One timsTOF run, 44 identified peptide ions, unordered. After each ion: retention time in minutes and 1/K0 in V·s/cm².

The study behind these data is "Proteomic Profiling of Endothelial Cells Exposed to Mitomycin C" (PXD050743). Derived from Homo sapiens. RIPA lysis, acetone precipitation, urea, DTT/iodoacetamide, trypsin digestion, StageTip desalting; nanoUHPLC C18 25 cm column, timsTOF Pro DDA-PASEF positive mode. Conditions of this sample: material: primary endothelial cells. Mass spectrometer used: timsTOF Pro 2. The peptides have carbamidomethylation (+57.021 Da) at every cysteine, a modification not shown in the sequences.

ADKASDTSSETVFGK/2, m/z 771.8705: 11.8 min, 1/K0 1.022
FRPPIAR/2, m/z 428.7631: 13.6 min, 1/K0 0.828
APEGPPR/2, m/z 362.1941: 7.8 min, 1/K0 0.680
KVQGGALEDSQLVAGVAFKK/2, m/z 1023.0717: 31.1 min, 1/K0 1.249
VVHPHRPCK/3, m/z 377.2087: 5.2 min, 1/K0 0.722
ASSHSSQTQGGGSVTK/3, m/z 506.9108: 2.7 min, 1/K0 0.757
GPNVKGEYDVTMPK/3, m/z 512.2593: 18.5 min, 1/K0 0.822
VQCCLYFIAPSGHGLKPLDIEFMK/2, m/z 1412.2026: 55.3 min, 1/K0 1.379
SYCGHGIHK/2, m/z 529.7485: 5.6 min, 1/K0 0.859
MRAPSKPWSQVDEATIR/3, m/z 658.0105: 21.7 min, 1/K0 0.870
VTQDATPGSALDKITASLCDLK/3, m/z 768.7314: 53.0 min, 1/K0 0.937
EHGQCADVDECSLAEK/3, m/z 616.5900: 11.1 min, 1/K0 0.818
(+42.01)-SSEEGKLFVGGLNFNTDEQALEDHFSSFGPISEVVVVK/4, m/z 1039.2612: 61.4 min, 1/K0 1.210
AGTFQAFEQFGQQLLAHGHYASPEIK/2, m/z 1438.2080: 57.4 min, 1/K0 1.455
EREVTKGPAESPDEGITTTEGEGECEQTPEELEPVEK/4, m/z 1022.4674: 25.2 min, 1/K0 0.991
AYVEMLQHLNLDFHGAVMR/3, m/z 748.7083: 52.1 min, 1/K0 0.958
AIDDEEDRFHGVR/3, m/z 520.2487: 13.1 min, 1/K0 0.810
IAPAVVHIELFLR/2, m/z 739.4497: 53.9 min, 1/K0 1.061
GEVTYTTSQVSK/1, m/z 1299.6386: 10.8 min, 1/K0 1.551
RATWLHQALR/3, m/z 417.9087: 14.8 min, 1/K0 0.766
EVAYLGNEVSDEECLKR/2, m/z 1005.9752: 24.7 min, 1/K0 1.193
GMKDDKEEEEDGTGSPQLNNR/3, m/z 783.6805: 8.5 min, 1/K0 0.886
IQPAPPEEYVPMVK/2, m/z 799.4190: 36.9 min, 1/K0 1.026
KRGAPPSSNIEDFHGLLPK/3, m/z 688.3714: 28.1 min, 1/K0 0.914
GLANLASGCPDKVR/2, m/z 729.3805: 17.9 min, 1/K0 1.048
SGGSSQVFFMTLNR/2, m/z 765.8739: 43.9 min, 1/K0 0.997
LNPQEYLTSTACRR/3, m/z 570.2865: 25.4 min, 1/K0 0.833
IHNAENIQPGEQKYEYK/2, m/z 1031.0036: 11.6 min, 1/K0 1.161
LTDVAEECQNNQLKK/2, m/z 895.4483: 11.3 min, 1/K0 1.141
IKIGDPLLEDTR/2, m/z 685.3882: 32.8 min, 1/K0 0.947
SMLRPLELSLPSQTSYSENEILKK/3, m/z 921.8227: 47.1 min, 1/K0 1.121
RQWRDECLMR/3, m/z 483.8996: 12.4 min, 1/K0 0.755
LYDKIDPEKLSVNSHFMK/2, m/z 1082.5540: 31.7 min, 1/K0 1.201
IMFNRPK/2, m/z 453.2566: 11.8 min, 1/K0 0.804
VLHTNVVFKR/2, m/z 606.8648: 13.7 min, 1/K0 0.944
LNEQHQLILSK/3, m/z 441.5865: 15.8 min, 1/K0 0.735
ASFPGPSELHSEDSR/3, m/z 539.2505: 18.8 min, 1/K0 0.795
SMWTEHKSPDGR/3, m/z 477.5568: 9.0 min, 1/K0 0.778
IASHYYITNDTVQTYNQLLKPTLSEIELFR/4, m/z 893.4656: 59.8 min, 1/K0 1.092
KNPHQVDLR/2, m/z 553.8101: 6.6 min, 1/K0 0.879
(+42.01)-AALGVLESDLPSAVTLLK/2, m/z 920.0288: 64.1 min, 1/K0 1.159
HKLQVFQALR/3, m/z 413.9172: 20.7 min, 1/K0 0.787
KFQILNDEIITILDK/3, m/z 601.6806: 57.2 min, 1/K0 0.800
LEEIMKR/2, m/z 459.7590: 10.5 min, 1/K0 0.791